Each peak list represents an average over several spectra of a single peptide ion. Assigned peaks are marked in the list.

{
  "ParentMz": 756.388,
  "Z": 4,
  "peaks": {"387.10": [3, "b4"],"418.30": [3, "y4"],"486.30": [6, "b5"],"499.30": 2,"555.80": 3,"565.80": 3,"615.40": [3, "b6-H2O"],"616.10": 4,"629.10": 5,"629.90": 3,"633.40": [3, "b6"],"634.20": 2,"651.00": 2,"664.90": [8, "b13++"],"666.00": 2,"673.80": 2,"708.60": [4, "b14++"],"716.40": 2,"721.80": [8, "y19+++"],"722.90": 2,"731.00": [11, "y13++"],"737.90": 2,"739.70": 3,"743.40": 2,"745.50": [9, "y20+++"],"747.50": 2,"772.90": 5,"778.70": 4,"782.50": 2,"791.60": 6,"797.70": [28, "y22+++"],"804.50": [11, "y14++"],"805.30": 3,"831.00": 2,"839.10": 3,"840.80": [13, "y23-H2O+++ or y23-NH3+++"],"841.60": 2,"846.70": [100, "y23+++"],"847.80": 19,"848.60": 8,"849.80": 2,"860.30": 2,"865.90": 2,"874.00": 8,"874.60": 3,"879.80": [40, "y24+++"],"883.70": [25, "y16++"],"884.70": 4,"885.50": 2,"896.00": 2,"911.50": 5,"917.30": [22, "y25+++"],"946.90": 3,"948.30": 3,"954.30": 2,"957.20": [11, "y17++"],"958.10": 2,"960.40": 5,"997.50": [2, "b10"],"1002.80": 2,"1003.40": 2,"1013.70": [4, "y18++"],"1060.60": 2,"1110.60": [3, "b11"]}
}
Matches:
  SGELVFGVAHIFASFNDTFVHITDLTGK (high)
Modified residues: none
Calculated monoisotopic mass: 3021.5236 Da
Intensity explained: 69%
Backbone bonds with an ion: 13 of 27
Stretches of unproven order: S1-E3, G7-V8, N16-D24, L25-K28

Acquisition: The sample was taken from Schizosaccharomyces pombe. How were the ions fragmented? By CID. Expect fragment mass errors of up to 0.5 m/z.